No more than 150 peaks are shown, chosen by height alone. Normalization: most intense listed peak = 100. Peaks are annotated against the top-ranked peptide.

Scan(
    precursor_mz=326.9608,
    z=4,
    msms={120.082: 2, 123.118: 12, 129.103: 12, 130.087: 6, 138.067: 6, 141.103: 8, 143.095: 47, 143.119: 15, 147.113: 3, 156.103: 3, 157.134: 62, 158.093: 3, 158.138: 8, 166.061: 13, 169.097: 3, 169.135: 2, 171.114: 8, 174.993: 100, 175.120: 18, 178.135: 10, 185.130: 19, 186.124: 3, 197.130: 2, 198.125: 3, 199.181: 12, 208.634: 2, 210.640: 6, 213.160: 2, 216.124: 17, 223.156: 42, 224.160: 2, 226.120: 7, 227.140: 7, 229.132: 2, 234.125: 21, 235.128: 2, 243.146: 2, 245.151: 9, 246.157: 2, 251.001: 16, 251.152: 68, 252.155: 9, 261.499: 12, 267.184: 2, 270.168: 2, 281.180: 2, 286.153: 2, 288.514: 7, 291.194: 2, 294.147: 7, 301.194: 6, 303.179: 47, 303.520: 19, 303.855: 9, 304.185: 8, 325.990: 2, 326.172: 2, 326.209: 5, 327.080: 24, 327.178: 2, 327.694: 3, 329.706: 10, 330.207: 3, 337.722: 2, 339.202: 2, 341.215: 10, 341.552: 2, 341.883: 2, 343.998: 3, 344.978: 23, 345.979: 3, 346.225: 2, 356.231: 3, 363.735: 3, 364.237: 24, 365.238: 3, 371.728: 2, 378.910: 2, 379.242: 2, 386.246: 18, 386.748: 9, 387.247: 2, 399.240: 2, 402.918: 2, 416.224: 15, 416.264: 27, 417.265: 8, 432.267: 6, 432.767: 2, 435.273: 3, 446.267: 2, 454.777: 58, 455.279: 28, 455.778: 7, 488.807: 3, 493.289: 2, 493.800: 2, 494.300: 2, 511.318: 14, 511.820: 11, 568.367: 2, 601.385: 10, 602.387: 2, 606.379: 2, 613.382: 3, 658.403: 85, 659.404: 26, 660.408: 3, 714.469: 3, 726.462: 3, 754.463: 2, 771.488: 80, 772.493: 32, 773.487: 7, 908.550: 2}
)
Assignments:
* 175.120 = y1 +R
* 303.179 = y3 +GA
* 416.264 = y4 +L
* 208.634 = y4 2+
* 601.385 = y5 +K(+57.02)
* 301.194 = y5 2+
* 658.403 = y6 +G
* 329.706 = y6 2+
* 771.488 = y7 +L
* 386.246 = y7 2+
* 908.550 = y8 +H
* 454.777 = y8 2+
* 303.520 = y8 3+
* 511.318 = y9 2+ +L
* 341.215 = y9 3+
* 378.910 = y10 3+ +L
* 171.114 = b2 +VA
* 158.093 = y1-NH3
* 229.132 = y2-NH3
* 286.153 = y3-NH3
* 399.240 = y4-NH3
* 754.463 = y7-NH3
* 446.267 = y8-NH3 2+
* 143.119 = a2
* 356.231 = int. LGK(+57.02)
* 364.237 = int. LLH
* 435.273 = int. ALLH
* 493.289 = int. HLGK(+57.02)
* 303.855 = y8 3+ isotope
* 304.185 = y3 isotope
* 330.207 = y6 2+ isotope
* 341.552 = y9 3+ isotope
* 341.883 = y9 3+ 2nd isotope
* 365.238 = int. LLH isotope
* 379.242 = y10 3+ isotope
* 386.748 = y7 2+ isotope
* 387.247 = y7 2+ 2nd isotope
* 417.265 = y4 isotope
* 455.279 = y8 2+ isotope
* 455.778 = y8 2+ 2nd isotope
* 511.820 = y9 2+ isotope
* 602.387 = y5 isotope
* 659.404 = y6 isotope
* 660.408 = y6 2nd isotope
* 772.493 = y7 isotope
Best match: VALLHLGK(+57.02)LGAR
Assignment confidence: 0.90
Modified residues: carbamidomethylation on K8
Chemical formula: C59H105N19O14
Monoisotopic mass: 1303.8088 Da
Precursor mass error: +4.0 ppm
Intensity explained: 47%

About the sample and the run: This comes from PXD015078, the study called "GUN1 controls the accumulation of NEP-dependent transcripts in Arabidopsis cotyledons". The biological material was derived from Arabidopsis thaliana. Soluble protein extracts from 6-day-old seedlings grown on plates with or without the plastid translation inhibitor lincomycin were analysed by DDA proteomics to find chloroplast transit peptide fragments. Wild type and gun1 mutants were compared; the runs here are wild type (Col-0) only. Recorded for this sample: strain: Col-0; genotype: wild type; material: seedlings (cotyledons); treatment: lincomycin; time: 6 days after sowing; extract: soluble protein fraction. Protein digestion was performed with trypsin. Measured on Q Exactive.